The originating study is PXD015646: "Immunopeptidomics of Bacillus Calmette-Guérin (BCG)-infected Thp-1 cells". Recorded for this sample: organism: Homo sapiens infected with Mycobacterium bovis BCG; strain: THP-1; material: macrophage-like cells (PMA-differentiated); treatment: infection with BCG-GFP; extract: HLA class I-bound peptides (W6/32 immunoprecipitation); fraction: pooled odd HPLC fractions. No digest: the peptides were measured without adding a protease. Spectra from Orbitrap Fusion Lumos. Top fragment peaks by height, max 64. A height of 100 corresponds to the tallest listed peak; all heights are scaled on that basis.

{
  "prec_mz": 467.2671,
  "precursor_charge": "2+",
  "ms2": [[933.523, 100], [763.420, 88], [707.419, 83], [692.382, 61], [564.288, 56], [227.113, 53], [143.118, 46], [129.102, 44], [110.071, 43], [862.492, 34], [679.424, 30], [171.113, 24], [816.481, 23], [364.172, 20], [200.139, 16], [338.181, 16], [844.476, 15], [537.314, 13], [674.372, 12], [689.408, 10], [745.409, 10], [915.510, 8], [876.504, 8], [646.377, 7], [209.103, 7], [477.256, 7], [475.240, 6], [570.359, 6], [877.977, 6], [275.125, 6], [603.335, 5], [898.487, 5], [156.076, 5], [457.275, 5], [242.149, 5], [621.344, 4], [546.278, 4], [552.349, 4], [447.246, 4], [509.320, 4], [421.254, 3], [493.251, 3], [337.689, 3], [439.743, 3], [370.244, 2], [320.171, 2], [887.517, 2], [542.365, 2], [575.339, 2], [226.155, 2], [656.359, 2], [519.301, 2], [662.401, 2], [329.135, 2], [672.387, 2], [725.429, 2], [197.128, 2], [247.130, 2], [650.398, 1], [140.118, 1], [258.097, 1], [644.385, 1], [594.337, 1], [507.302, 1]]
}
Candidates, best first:
#1 GLAKSIHHA (prob. 99%)
Chemical formula: C41H68N14O11
Mass error: +0.5 ppm
Matched intensity: 81%
Backbone bonds with an ion: 8 of 8
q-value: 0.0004
Protein: Small ribosomal subunit protein uS4 (RPS9, P46781)
Position in protein: 118-126
Fragment assignments: {"imm(H)": 110.071, "a2": 143.118, "b2": 171.113, "int(AK)": 200.139, "y2-H2O": 209.103, "y2": 227.113, "b3": 242.149, "int(HH-CO)": 247.130, "int(HH)": 275.125, "y6-H2O++": 337.689, "y6-NH3++": 338.181, "y3": 364.172, "b4": 370.244, "b5": 457.275, "int(SIHH)": 475.240, "y4": 477.256, "a6": 542.365, "y5-H2O": 546.278, "b6-H2O": 552.349, "y5": 564.288, "b6": 570.359, "y6-H2O": 674.372, "a7": 679.424, "b7-H2O": 689.408, "y6": 692.382, "b7": 707.419, "y7-H2O": 745.409, "y7": 763.420, "a8": 816.481, "b8": 844.476, "y8": 876.504, "parent": 933.523}